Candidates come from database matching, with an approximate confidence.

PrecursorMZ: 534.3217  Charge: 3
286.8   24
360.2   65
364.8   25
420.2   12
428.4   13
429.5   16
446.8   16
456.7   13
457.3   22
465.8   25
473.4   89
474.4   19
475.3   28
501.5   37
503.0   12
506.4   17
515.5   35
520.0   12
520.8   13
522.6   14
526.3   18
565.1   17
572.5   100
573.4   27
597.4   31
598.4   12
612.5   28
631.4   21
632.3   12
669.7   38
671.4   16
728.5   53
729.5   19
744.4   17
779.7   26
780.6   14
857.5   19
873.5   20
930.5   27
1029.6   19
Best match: QRLQAFEGVVIGKR (0.99)
Modifications: none; Theoretical neutral mass: 1599.9209 Da; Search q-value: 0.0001; Measured neutral mass: 1599.943 Da
Explained peaks: 572.5 [y5]; 473.4 [y4]; 360.2 [y3]; 728.5 [y7]; 515.5 [b9++]; 597.4 [b5]; 612.5 [b11-H2O++]; 930.5 [b8]; 573.4 [y5 isotope]; 465.8 [b8++]; 364.8 [y7++]; 286.8 [y5++ or y8+++]; 873.5 [b7]; 1029.6 [b9]; 474.4 [y4 isotope]; 857.5 [y8]; 729.5 [y7 isotope]; 526.3 [b4]; 565.1 [b10++]; 744.4 [b6]; 506.4 [b9-H2O++]; 429.5 [y8++]; 671.4 [y6]; 428.4 [b7-H2O++]; 503.0 [y9++]; 598.4 [b5 isotope]

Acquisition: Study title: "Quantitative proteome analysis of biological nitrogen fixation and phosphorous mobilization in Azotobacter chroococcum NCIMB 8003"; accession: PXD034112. Label-free quantitative proteomics of the free-living diazotroph Azotobacter chroococcum grown under nitrogen-fixing (diazotrophic) and/or phosphorus-mobilizing conditions. Cells were sampled at matched growth and consumption rates to compare proteome changes between conditions. The dataset was later reanalysed to test how statistical methods affect functional enrichment. Experimental condition: organism: Azotobacter chroococcum; strain: NCIMB 8003; material: cells. The protease used was trypsin. MS/MS on Orbitrap Fusion, fragmentation by CID. Fragment m/z values are accurate only to about 0.5.